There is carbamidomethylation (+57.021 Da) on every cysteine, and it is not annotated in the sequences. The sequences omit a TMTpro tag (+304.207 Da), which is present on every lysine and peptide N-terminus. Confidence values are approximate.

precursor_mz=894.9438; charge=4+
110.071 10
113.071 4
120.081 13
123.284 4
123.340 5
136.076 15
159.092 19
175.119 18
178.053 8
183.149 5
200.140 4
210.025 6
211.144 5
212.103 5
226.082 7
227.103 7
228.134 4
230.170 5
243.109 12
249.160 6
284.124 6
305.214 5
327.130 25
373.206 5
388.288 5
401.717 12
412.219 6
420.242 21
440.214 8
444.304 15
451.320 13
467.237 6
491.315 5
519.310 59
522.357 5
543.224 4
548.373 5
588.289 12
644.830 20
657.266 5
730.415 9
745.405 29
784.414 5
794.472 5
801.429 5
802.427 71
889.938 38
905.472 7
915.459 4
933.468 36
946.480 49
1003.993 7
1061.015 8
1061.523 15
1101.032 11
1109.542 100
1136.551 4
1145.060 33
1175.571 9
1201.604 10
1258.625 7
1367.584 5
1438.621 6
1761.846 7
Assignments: 1109.542: y19^2, 802.427: b5, 519.310: b2, 946.480: y16^2, 889.938: y15^2, 933.468: b6, 1145.060: y20^2, 745.405: b4, 327.130: PND internal, 420.242: b1, 175.119: y1, 444.304: y3, 1061.523: b7, 136.076: imm(Y), 243.109: QN internal, 1101.032: y19-NH3^2, 1201.604: y21^2, 1175.571: b8, 1061.015: y18^2, 440.214: PNDL internal, 227.103: PE internal, 1003.993: y17^2, 1761.846: y15-NH3, 905.472: a6, 1258.625: y22^2, 1438.621: y12-NH3, 284.124: PEG internal, 212.103: PN internal, 784.414: b5-H2O, 183.149: LP-CO internal, 211.144: LP internal, 491.315: a2, 801.429: y7, 1367.584: y11-NH3, 657.266: PEGMQN internal, 305.214: whole tag, 543.224: PEGMQ internal, 200.140: NL-CO internal, 915.459: b6-H2O, 228.134: NL internal, 1136.551: y20-NH3^2
Best match: DVPEGMQNLAPNDLPLLAMEYCQGGDLRR (99%)
Chemical formula: C146[13C]7H247N41[15N]2O49S3 | Theoretical neutral mass: 3575.7495 Da | Share of listed intensity explained: 78% | Protein: Inhibitor of nuclear factor kappa-B kinase subunit beta (Ikbkb, O88351) | Protein's organism: Mus musculus | Order taken from the database: P3-E4, P15-C22, Q23-D26, L27-R28

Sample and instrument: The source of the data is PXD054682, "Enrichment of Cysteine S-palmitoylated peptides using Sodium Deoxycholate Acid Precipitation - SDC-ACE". The study's record names Acyrthosiphon pisum and Mus musculus. Recorded for this sample: material: tissue membrane protein fraction (pooled TMT mix of six tissues); tmt channels: kidney, heart, brain, liver, brown adipose tissue, white adipose tissue (2 replicates each), tissue mixture; extract: SDC-ACE enriched de-palmitoylated peptides; method: TMTpro labelling, high pH RP fractionation, Orbitrap Exploris 480, HCD; fraction: high pH fraction 05. The protease here was trypsin. Fragmentation type: HCD.